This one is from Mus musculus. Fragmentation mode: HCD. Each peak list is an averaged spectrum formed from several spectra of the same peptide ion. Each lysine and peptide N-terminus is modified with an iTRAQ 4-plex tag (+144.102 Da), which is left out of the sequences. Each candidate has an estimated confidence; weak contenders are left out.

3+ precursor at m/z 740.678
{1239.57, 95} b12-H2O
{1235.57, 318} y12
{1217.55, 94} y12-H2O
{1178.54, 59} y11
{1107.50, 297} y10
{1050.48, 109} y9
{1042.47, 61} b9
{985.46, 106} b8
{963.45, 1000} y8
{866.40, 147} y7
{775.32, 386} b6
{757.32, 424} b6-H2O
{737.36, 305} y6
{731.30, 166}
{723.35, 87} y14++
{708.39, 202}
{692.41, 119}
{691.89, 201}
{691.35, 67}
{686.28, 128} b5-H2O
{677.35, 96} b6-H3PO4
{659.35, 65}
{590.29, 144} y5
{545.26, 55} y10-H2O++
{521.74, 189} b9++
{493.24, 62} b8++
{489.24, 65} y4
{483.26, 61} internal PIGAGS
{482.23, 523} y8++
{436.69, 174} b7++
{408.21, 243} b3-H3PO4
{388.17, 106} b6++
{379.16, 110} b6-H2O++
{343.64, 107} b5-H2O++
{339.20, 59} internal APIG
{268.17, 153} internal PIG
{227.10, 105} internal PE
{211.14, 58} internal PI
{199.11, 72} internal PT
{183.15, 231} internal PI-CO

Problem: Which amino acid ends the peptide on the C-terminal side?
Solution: R (arginine).

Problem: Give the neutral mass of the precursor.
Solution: Using (m/z − 1.00728) × 3, the mass is 2219.012 Da.

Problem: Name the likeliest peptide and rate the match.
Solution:
* HGS[Phospho]PTAPIGAGSPEFTEQGR: 0.99

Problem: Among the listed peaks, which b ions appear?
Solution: b6, b7, b8 and b9.

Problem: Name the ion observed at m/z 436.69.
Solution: m/z: 436.69 | Ion: b7++ | Description: the first 7 residues (HGSPTAP), charge 2+

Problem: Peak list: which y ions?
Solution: y4, y5, y6, y7, y8, y9, y10, y11, y12 and y14.

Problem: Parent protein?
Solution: Pleckstrin homology domain-containing family A member 7 (Plekha7, Q3UIL6), residues 531 to 550.